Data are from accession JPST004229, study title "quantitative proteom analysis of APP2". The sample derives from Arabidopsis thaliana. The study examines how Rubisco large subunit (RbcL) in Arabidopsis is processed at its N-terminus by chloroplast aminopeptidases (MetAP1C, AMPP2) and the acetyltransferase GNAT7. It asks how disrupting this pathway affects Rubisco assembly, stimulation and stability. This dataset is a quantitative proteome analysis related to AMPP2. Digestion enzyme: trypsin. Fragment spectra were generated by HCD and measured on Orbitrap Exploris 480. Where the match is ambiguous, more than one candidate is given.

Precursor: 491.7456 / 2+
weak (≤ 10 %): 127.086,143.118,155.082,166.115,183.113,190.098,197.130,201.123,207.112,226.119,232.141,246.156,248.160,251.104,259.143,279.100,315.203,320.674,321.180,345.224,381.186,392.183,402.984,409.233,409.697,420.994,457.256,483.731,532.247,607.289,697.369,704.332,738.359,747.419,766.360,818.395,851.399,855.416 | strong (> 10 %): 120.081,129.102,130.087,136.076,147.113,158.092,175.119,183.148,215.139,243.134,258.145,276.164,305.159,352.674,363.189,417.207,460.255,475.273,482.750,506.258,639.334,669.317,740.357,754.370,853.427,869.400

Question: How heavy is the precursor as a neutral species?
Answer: The m/z less the proton mass (1.00728), all multiplied by 2, is 981.477 Da.

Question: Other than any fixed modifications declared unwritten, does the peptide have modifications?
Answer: No, none to report.

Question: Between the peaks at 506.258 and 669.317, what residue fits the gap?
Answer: Delta = 163.059; match: tyrosine (Y) (residue mass 163.063).

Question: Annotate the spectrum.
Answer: 136.076: imm. Y, 158.092: y(1)-NH3, 175.119: y(1), 215.139: a(2), 243.134: b(2), 259.143: y(2)-NH3, 276.164: y(2), 506.258: y(4), 669.317: y(5), 740.357: y(6), 869.400: y(7)

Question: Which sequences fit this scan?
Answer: IEAYTETR
Confidence in the match: near certain

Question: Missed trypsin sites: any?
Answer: None.

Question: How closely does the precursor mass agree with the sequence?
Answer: m/z calculated: 491.7456. Resulting error: -0.1 ppm.